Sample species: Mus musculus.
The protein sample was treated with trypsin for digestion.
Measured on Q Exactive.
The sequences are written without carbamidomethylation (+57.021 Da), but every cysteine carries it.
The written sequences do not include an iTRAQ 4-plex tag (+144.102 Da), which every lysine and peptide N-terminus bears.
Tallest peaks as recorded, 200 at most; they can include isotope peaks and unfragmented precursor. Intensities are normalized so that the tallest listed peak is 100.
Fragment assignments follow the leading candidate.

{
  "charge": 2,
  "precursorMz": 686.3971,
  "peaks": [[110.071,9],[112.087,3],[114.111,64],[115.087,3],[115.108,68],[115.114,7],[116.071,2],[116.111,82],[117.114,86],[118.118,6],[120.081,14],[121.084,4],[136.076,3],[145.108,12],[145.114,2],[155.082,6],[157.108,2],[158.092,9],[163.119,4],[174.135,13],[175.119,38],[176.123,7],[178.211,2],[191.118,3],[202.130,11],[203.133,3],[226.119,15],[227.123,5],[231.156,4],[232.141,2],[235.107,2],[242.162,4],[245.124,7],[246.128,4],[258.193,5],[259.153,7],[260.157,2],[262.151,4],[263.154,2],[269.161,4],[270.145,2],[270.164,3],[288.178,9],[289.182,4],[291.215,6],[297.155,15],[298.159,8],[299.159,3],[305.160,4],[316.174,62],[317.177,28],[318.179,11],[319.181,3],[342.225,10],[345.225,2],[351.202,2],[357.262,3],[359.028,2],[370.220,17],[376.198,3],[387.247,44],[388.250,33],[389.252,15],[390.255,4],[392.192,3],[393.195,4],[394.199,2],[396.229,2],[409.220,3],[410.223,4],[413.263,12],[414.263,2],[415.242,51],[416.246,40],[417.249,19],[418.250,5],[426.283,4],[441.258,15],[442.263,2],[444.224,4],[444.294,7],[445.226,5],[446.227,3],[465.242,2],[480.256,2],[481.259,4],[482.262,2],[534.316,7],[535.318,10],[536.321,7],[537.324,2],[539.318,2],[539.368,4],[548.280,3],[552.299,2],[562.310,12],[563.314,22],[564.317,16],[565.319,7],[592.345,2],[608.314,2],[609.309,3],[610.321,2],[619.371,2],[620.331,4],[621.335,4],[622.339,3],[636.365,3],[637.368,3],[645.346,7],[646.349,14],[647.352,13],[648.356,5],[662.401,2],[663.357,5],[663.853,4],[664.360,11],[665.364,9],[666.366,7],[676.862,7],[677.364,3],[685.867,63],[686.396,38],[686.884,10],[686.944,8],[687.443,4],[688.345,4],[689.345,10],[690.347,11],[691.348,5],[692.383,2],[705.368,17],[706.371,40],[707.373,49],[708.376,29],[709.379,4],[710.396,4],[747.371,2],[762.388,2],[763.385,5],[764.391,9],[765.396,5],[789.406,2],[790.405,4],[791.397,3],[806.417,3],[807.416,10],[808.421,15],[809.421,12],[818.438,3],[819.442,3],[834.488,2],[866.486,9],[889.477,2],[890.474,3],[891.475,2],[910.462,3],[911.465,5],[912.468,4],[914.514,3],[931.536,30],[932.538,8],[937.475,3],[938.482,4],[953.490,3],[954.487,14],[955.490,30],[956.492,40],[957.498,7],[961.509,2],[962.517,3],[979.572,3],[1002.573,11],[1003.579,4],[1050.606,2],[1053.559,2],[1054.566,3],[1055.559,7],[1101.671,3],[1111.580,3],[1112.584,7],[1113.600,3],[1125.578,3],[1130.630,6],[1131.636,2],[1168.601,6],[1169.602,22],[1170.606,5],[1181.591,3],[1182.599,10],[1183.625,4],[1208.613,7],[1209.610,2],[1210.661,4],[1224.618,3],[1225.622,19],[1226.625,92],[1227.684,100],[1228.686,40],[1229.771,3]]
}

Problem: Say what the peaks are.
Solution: {"117.114": "tag reporter", "116.111": "tag reporter", "115.108": "tag reporter", "114.111": "tag reporter", "175.119": "y1", "686.396": "p++", "931.536": "y9", "370.220": "b2", "441.258": "b3", "120.081": "immonium F", "145.108": "intact tag", "413.263": "a3", "1002.573": "y10", "342.225": "a2", "158.092": "y1-NH3", "866.486": "b8", "932.538": "y9 13C", "115.114": "tag reporter", "176.123": "y1 13C", "118.118": "tag reporter 13C", "1130.630": "y11", "1003.579": "y10 13C", "242.162": "b1", "710.396": "b6", "305.160": "y2-NH3", "121.084": "immonium F 13C", "376.198": "y3-NH3", "112.087": "immonium R-NH3", "979.572": "b9", "914.514": "y9-NH3", "834.488": "y8", "662.401": "y6", "414.263": "a3 13C", "1131.636": "y11 13C", "692.383": "b6-H2O", "1050.606": "b10", "157.108": "y1-H2O", "442.263": "b3 13C"}

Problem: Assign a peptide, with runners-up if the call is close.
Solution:
  PQAPATVGLAFR (confidence 0.99)

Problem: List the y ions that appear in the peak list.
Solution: y1, y6, y8, y9, y10 and y11.

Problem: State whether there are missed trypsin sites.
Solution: There are none.

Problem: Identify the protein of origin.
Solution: Elongin-B (Elob, P62869), residues 69 to 80.

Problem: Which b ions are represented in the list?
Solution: b1, b2, b3, b6, b8, b9 and b10.